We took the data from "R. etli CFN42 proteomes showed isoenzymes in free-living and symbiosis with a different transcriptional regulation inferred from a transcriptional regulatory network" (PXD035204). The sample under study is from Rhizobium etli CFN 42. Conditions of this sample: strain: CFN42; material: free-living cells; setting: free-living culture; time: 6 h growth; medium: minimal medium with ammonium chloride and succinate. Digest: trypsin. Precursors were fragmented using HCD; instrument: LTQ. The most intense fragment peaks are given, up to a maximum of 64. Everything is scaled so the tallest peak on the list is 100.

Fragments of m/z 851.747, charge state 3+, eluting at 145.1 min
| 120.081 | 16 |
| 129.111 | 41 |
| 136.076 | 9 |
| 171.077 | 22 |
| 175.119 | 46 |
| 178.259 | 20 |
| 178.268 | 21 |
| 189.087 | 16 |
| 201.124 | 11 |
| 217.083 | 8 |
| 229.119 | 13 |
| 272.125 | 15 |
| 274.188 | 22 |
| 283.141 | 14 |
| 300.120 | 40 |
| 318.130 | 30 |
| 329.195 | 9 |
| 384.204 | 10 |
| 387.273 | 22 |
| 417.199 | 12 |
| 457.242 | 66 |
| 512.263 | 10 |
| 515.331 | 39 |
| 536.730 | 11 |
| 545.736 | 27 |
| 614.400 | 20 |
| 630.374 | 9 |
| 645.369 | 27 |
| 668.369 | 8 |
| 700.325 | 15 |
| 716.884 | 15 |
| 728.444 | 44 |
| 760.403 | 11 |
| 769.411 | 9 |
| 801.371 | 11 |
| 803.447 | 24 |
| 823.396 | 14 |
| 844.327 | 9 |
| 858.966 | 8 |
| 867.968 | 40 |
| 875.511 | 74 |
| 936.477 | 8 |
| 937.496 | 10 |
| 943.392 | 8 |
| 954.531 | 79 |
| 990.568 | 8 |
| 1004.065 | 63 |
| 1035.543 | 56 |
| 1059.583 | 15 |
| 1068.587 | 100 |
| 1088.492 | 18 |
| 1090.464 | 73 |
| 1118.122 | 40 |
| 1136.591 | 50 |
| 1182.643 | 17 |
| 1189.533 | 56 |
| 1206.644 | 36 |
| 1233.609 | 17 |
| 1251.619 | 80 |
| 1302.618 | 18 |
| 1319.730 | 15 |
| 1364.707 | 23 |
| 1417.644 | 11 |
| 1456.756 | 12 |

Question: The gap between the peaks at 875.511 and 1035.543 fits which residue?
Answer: Measured gap 160.032 versus residue mass 160.031: a match to cysteine (C) with carbamidomethylation.

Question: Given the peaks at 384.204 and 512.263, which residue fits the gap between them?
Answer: The gap comes to 128.059. The residue that fits is glutamine (Q), residue mass 128.059.

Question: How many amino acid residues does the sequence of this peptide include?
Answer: Residue count: 22.

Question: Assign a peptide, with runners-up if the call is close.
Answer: FVHQGMTSSDVLDTC[Carbamidomethyl]FNVQLVR
Probability: 99%
Competing matches: none

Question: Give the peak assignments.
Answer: imm(F) 120.081, internal TS-H2O 171.077, y1 175.119, internal TS 189.087, internal LD-CO 201.124, internal DT 217.083, internal LD 229.119, y2 274.188, b3 384.204, y3 387.273, b4 512.263, y4 515.331, b10-H2O(2+) 536.730, b10(2+) 545.736, y5 614.400, b6 700.325, y6 728.444, b7 801.371, y7 875.511, y8 1035.543, b10 1090.464, y9 1136.591, b11 1189.533, y10-H2O 1233.609, y10 1251.619, b12 1302.618, y11 1364.707, b13 1417.644

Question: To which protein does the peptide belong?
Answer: Adenylosuccinate lyase (purB, Q2K7Y3), residues 90 to 111.

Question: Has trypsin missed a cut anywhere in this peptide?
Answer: No.